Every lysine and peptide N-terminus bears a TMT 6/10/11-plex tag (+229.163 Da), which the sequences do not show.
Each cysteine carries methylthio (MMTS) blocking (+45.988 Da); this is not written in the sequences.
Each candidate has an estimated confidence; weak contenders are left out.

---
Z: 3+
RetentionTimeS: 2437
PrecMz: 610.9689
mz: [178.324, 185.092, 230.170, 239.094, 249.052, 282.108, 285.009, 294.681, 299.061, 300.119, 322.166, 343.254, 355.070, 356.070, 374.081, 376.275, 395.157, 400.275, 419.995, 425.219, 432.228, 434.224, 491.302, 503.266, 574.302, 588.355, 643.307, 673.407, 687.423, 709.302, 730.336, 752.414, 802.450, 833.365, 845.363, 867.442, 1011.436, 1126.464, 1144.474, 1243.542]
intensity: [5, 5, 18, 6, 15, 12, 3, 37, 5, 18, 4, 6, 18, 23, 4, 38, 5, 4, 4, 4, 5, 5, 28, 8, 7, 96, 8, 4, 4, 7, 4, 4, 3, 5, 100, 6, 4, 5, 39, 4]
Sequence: IGY(+79.97)SDPSDVPDK (confident)
Precursor mass error: -0.3 ppm | Backbone bonds with an ion: 10 of 11 | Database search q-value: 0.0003 | Source protein: Titin (Ttn, A2ASS6) | Location: 21459-21470 | Neutral mass: 1829.885 Da | Order not shown by the fragments: P6-S7
Ions assigned: int(PS) (185.092); tag ion (230.170); int(SDP-H2O) (282.108); y3++ (294.681); int(SDP) (300.119); b1 (343.254); y1 (376.275); b2 (400.275); y2 (491.302); y3 (588.355); b3 (643.307); y4 (687.423); b4 (730.336); y5 (802.450); b5 (845.363); b7-H2O (1011.436); b8-H2O (1126.464); b8 (1144.474); b9 (1243.542)

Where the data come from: The sample was sourced from Mus musculus. Experimental condition: strain: C57BL/6J; material: quadriceps muscle; extract: TiO2 phosphopeptide enrichment (acetyl-lysine flow-through); sex: female; mixed groups: young, aged, aged + Corylin, pooled reference. Protein cleavage by trypsin. Run on Orbitrap Fusion Lumos.